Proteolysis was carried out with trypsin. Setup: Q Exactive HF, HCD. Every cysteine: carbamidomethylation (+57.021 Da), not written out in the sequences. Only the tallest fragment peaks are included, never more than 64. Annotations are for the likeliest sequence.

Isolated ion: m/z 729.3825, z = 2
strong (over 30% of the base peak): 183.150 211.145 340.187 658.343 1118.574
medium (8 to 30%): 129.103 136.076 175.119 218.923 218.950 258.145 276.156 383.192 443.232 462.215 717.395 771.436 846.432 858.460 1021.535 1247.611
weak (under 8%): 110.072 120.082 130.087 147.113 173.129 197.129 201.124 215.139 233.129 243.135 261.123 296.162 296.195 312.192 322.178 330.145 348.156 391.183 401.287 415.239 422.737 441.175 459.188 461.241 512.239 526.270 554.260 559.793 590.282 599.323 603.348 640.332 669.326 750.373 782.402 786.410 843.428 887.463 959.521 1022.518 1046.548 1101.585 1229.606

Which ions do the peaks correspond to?
ion	m/z
y1	147.113
y2	276.156
y3	391.183
y4	462.215
y6	658.343
y8	858.460
y10	1118.574
y10²⁺	559.793
y11	1247.611
b2	211.145
b3	340.187
y1-H2O	129.103
y1-NH3	130.087
y2-H2O	258.145
y6-H2O	640.332
y11-H2O	1229.606
b3-H2O	322.178
b6-H2O	669.326
b7-H2O	782.402
a2	183.150
a3	312.192
internal SI-CO	173.129
internal PV	197.129
internal SI	201.124
internal LE-CO	215.139
internal PY-CO	233.129
internal LE	243.135
internal PY	261.123
internal PYS-H2O	330.145
internal PYS	348.156
internal PVAD	383.192
internal PYSI	461.241
internal PVADE	512.239
imm(Y)	136.076

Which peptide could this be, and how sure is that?
PLEPYSIPVADEK
Certainty: very strong, 99%

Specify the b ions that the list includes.
b2 and b3.

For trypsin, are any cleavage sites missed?
Zero missed sites.